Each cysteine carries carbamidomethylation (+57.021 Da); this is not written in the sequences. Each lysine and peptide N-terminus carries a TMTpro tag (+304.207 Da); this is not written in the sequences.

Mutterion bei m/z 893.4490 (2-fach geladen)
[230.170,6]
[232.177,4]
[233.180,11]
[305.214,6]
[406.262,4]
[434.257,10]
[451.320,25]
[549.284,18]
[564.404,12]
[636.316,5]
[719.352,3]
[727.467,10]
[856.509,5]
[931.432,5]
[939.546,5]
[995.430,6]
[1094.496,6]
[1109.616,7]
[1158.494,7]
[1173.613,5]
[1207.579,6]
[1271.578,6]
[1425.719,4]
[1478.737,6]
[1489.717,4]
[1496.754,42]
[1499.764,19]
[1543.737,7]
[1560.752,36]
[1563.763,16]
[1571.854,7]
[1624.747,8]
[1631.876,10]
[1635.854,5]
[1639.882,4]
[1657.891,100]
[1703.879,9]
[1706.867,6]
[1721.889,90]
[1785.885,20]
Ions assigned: y1 = 451.320, p = 1785.885, b2 = 549.284, y2 = 564.404, b1 = 434.257, y3 = 727.467, b7-64 = 1158.494, b8-64 = 1271.578, intact tag = 305.214, b6-64 = 995.430, y7-64 = 1173.613, y5-64 = 939.546, y4 = 856.509, b3 = 636.316, a1 = 406.262, b4-64 = 719.352
Leading candidate: EDSM(ox)M(ox)EYLK (confidence 99%)
Mass error: +0.7 ppm
Backbone bonds with an ion: 7 of 8
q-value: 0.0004
Protein: Radixin isoform X1 (RDX, A0A9F2QYL4)
Location: 185-193
Protein's organism: Python bivittatus

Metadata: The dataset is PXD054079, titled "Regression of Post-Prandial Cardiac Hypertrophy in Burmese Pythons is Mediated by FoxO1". The sample under study is from Python bivittatus. Conditions of this sample: material: heart ventricle tissue; mixed: pooled feeding timepoints (TMT multiplex). Protein cleavage by trypsin. The instrument in this experiment was Q Exactive HF-X. The peak lists were processed by MaxQuant, which moves fragments of known charge to their 1+ m/z.